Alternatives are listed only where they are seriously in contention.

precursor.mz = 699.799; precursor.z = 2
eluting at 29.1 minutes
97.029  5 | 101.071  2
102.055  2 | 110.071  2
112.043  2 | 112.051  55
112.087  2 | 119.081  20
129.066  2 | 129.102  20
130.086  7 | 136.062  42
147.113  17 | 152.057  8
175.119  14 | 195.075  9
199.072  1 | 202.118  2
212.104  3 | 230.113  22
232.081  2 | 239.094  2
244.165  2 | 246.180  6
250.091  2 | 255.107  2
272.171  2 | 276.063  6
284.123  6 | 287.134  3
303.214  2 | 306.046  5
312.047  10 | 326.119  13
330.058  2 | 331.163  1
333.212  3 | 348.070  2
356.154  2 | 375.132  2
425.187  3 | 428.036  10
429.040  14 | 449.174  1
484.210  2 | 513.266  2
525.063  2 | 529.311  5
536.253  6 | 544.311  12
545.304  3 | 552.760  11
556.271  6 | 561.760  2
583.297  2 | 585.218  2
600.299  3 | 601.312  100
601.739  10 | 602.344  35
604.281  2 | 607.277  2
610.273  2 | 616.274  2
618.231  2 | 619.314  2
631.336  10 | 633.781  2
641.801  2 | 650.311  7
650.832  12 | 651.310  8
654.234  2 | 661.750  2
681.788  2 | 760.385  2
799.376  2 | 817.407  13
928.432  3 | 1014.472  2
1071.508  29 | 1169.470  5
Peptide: TQGS[Phospho]QGESPNSVK
Reliability: 0.99
Other contenders: none close
Monoisotopic mass: 1397.5824 Da
Share of listed intensity explained: 26%
Bond coverage: 9 of 12
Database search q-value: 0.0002
Peak identities: {"101.071": "imm(Q)", "102.055": "imm(E)", "129.102": "y1-H2O", "130.086": "y1-NH3", "147.113": "y1", "202.118": "a2", "212.104": "b2-H2O", "230.113": "b2", "246.180": "y2", "287.134": "b3", "333.212": "y3", "356.154": "b4-H3PO4", "484.210": "b5-H3PO4", "536.253": "y11-H3PO4^2", "544.311": "y5", "631.336": "y6", "760.385": "y7", "817.407": "y8", "928.432": "y9-NH3", "1014.472": "y10-H3PO4", "1071.508": "y11-H3PO4", "1169.470": "y11"}

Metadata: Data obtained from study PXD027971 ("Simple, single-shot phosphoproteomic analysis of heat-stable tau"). Species listed for the study: Macaca mulatta and Rattus norvegicus. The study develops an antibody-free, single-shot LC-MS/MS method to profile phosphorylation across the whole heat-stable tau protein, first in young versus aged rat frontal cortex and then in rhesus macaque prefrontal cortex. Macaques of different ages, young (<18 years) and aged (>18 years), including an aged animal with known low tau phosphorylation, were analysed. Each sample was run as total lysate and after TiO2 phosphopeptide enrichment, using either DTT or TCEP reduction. Experimental condition: material: dorsolateral prefrontal cortex; time: 25.3 years of age; age group: aged; extract: heat-stable fraction, TiO2 phosphopeptide enrichment. Protease: trypsin. Spectra were acquired on Q Exactive.